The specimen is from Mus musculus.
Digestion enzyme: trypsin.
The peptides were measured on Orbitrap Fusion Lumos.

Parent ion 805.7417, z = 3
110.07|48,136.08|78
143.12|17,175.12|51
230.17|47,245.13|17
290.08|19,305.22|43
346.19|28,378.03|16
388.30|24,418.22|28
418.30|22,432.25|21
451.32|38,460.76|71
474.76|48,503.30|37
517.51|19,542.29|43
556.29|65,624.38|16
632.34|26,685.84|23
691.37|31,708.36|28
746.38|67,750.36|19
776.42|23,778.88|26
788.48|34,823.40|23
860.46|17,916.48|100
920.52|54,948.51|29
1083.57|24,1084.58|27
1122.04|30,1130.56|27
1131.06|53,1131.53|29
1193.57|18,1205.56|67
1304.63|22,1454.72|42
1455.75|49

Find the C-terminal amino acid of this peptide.
Arginine (R).

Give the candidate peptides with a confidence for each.
  (tmtpro)-RDDSGIYVC(cam)EGINEAGISR [0.99]

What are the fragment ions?
imm. Y at 136.08 | y1 at 175.12 | y2-17 at 245.13 | internal C(cam)E at 290.08 | whole tag at 305.22 | b3^2 at 346.19 | b5^2 at 418.22 | y4 at 432.25 | b6^2 at 474.76 | y5 at 503.30 | b7^2 at 556.29 | y6 at 632.34 | b9^2 at 685.84 | b3 at 691.37 | y7 at 746.38 | b10^2 at 750.36 | b11^2 at 778.88 | y9 at 916.48 | a6 at 920.52 | b6 at 948.51 | y11 at 1205.56 | y12 at 1304.63